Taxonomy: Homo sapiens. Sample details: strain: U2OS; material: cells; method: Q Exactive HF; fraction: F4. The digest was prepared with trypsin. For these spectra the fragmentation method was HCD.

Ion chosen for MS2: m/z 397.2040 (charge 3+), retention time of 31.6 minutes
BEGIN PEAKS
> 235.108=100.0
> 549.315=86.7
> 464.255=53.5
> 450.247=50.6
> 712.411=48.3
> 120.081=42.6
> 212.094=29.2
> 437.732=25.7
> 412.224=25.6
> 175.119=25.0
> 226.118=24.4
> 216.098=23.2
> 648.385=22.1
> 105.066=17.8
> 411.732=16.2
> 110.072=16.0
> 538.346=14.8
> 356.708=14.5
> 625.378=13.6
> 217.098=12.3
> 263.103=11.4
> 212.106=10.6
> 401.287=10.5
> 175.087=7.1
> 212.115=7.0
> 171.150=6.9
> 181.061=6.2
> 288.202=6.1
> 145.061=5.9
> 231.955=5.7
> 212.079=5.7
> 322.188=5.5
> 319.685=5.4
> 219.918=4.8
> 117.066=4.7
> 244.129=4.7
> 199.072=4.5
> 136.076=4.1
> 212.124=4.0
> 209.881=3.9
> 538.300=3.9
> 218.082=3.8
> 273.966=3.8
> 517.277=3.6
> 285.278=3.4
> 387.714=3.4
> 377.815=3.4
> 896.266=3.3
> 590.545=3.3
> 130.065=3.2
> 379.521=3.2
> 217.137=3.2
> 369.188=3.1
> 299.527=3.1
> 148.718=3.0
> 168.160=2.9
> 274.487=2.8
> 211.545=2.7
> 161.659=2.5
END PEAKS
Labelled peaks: 175.12 (y1), 288.20 (y2), 401.29 (y3), 538.35 (y4), 625.38 (y5), 712.41 (y6), 356.71 (y6^2), 464.26 (y8^2), 263.10 (b2), 411.73 (y7-H2O^2), 412.22 (y7-NH3^2), 235.11 (a2), 216.10 (internal SQ), 110.07 (imm(H)), 120.08 (imm(F))
Proposed sequence: DFSQSSHLLR (secure)
PTMs: none
Calculated monoisotopic mass: 1188.5887 Da
Bond coverage: 7 of 9
Protein: Zinc finger protein 132 (ZNF132, P52740)
Protein positions: 467-476
Residues whose order the peaks leave open: D1-F2, S3-Q4